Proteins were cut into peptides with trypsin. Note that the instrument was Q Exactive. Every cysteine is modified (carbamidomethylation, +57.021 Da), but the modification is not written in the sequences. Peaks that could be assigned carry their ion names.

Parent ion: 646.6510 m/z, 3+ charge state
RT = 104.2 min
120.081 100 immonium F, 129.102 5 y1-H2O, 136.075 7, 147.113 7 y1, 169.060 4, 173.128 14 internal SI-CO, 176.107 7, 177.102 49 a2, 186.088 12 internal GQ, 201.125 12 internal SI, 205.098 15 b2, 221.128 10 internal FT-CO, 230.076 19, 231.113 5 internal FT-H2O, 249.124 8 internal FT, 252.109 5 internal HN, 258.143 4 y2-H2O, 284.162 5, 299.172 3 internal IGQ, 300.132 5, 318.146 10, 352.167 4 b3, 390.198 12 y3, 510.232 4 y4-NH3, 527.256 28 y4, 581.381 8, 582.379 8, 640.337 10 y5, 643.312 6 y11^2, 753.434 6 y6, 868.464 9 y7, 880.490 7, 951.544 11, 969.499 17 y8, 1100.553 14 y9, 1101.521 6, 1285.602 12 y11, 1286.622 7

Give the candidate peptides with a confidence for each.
{"GFFTSIGQMTDLIHNEK": "near certain, 99%"}

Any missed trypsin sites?
No missed cleavages.